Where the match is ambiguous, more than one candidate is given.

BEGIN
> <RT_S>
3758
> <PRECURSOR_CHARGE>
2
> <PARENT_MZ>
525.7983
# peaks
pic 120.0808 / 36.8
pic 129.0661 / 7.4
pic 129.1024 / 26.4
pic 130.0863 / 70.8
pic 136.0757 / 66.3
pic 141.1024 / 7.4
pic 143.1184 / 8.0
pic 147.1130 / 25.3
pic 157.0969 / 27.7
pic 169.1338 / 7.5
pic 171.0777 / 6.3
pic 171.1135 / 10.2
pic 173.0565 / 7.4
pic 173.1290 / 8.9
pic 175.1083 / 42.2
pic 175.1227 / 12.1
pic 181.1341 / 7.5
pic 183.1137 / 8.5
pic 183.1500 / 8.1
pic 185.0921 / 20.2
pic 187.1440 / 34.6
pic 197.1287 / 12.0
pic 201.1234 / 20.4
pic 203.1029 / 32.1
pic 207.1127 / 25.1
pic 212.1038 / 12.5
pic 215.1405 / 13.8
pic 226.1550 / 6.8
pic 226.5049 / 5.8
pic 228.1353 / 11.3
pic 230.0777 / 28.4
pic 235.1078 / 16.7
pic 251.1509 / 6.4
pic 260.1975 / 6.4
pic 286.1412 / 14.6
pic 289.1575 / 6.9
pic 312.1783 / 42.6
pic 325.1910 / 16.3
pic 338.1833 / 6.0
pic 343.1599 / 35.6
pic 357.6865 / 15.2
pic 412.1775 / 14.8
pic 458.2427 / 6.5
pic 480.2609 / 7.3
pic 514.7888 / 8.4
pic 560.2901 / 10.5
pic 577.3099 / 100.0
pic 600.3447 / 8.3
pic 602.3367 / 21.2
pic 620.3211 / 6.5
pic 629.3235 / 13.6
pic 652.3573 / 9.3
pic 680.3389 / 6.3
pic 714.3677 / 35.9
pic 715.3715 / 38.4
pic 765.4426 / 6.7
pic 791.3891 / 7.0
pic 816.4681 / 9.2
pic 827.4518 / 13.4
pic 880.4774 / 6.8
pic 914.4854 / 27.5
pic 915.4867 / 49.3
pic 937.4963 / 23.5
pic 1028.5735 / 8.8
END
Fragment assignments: 129.1024 -> y1-H2O, 130.0863 -> y1-NH3, 136.0757 -> imm(Y), 143.1184 -> a2, 147.1130 -> y1, 171.1135 -> b2, 260.1975 -> y2, 286.1412 -> b3, 652.3573 -> y5, 765.4426 -> y6, 791.3891 -> b7, 880.4774 -> y7, 937.4963 -> y8
Proposed peptide: LGDIQTYLK, probability 0.99
Modified residues: none
Mass error: +6.0 ppm
Bonds covered: 6 of 8
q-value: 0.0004

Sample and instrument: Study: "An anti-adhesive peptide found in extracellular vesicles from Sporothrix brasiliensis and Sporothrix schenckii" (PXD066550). Material from Sporothrix sp. was analysed. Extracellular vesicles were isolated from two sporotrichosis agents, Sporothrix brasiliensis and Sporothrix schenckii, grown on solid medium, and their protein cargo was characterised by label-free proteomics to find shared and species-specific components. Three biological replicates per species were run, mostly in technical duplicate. The proteins underwent trypsin digestion. Instrument: Orbitrap Exploris 480; fragmentation: HCD.